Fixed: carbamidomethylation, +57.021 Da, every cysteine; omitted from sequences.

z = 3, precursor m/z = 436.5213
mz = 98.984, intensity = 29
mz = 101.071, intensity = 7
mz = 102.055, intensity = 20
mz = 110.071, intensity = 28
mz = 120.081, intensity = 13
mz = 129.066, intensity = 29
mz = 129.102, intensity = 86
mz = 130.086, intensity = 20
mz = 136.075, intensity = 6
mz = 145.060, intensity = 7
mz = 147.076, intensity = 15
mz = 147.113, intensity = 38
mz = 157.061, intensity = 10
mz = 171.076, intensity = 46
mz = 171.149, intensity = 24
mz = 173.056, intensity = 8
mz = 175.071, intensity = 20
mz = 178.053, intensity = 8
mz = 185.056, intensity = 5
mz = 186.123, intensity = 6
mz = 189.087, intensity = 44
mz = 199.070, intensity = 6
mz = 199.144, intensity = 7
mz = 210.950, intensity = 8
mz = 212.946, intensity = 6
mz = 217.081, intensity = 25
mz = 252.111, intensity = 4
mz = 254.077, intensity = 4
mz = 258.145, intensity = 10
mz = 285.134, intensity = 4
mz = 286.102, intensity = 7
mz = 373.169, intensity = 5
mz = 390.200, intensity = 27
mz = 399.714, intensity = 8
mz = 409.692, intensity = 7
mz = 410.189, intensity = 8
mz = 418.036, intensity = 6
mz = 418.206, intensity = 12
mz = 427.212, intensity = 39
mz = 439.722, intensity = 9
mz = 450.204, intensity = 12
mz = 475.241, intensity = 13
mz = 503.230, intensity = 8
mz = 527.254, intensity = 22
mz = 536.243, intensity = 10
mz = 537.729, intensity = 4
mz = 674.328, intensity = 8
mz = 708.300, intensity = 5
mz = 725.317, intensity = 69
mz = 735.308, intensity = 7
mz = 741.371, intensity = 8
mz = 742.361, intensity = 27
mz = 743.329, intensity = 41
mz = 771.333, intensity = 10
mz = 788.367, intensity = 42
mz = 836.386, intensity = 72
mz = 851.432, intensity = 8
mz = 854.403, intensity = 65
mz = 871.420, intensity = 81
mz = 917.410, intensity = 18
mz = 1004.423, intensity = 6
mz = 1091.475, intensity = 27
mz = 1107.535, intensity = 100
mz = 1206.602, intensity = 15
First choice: TDSSENFHNEK
Confidence in the match: firm
Mods: none | Calculated monoisotopic mass: 1306.5426 Da | Precursor error: -0.4 ppm | Cleavages seen: 7 of 10 | Taxon: Flavobacterium johnsoniae | Neutral mass: 1306.542 Da | Stretches of unproven order: T1-D2, N9-E10
Peak labels:
102.055: imm. E
110.071: imm. H
120.081: imm. F
129.102: y1-H2O+
130.086: y1-NH3+
147.113: y1+
189.087: a2+
199.070: b2-H2O+
217.081: b2+
258.145: y2-H2O+
286.102: b3-H2O+
373.169: y3-NH3+
390.200: y3+
450.204: y7-H2O++
527.254: y4+
537.729: y9-NH3++
674.328: y5+
771.333: y6-NH3+
788.367: y6+
917.410: y7+
1091.475: y9+

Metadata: Biological source: Flavobacterium johnsoniae. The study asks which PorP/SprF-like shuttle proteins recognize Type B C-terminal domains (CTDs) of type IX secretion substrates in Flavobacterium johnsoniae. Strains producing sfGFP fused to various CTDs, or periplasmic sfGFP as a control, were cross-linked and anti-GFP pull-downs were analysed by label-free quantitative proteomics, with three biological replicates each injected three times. Cells cross-linked with DSSO, lysed in DDM, anti-GFP agarose pull-down, short SDS-PAGE stacking, in-gel trypsin digest; nanoLC C18 50 cm, Q Exactive Plus, data-dependent top-10 HCD, label-free quantification. Sample details: strain: CJ1827 (streptomycin-resistant derivative of ATCC 17061); material: cell lysate; medium: Casitone Yeast Extract (CYE); extract: anti-GFP co-immunoprecipitation after DSSO cross-linking. For digestion, trypsin was used. What were the spectra measured on? Q Exactive Plus. Where isotope peaks gave a fragment's charge, it was converted to its singly charged m/z.